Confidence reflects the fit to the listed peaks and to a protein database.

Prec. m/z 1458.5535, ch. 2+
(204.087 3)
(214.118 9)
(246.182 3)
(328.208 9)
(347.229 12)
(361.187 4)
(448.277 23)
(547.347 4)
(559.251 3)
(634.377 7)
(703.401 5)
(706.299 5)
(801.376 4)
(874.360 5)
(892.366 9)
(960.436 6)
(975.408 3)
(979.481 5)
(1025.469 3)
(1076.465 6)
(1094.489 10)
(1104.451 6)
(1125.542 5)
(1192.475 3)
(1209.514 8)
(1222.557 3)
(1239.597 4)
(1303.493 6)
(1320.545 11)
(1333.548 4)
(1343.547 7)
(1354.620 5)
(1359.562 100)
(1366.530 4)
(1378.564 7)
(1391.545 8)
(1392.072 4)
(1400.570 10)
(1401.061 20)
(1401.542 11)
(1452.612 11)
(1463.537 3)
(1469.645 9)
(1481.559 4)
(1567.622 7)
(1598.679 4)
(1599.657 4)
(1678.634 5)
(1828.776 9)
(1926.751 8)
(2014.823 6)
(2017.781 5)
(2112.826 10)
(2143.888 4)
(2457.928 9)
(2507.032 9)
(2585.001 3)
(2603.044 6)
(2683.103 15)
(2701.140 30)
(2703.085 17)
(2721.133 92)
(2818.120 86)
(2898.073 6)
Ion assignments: 448.277 -> y4, 347.229 -> y3, 1452.612 -> y13-H3PO4, 1094.489 -> y10-H3PO4, 2112.826 -> y19-H3PO4, 214.118 -> b2, 2457.928 -> y22-H3PO4, 892.366 -> b8, 1926.751 -> y17-H3PO4, 1209.514 -> y11-H3PO4, 1567.622 -> y14-H3PO4, 634.377 -> y6, 1104.451 -> b10-H2O, 706.299 -> b6, 703.401 -> y7-H3PO4, 874.360 -> b8-H2O, 547.347 -> y5, 1481.559 -> b13, 1366.530 -> b12, 361.187 -> b3, 801.376 -> y7, 559.251 -> b5-H2O, 1192.475 -> y10, 246.182 -> y2, 1463.537 -> b13-H2O, 1025.469 -> y9, 975.408 -> b9-H2O
Call: VNFSEEGETEEDDQDS(ph)SHS(ph)SVTTVK [very likely, 85%]; alternatively VNFSEEGETEEDDQDSS(ph)HS(ph)SVTTVK [long shot, 5%]
Formula: C111H172N30O58P2
Backbone bonds with an ion: 14 of 24
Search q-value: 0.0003

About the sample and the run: The origin of the sample is Homo sapiens. The sample was digested using trypsin. Data acquired on Q Exactive HF-X. Fragment m/z values are singly charged equivalents where a charge could be assigned, and as recorded otherwise.